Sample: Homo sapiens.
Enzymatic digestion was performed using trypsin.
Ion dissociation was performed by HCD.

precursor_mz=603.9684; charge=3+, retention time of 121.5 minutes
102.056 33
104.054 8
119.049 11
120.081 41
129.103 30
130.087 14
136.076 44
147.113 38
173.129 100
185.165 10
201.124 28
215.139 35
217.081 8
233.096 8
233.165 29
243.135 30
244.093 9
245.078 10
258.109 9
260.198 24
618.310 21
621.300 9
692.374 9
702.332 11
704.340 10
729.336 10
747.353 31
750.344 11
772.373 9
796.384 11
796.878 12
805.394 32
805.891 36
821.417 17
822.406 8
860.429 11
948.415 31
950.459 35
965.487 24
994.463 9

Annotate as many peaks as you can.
[(102.056, "imm E"), (129.103, "y1-H2O"), (130.087, "y1-NH3"), (136.076, "imm Y"), (147.113, "y1"), (173.129, "a2"), (201.124, "b2"), (215.139, "internal-EL-CO"), (217.081, "internal-ED-CO"), (243.135, "internal-EL"), (244.093, "internal-EN"), (245.078, "internal-ED"), (260.198, "y2"), (618.310, "y5"), (692.374, "b6"), (729.336, "y6-H2O"), (747.353, "y6"), (796.384, "y13-H2O++"), (796.878, "y13-NH3++"), (805.394, "y13++"), (805.891, "y13++ 13C"), (821.417, "b7"), (950.459, "b8")]

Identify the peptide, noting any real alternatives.
  SLYRTAEELENEDLK, 0.99

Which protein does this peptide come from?
SEC14-like protein 1 (SEC14L1, Q92503), residues 504 to 518.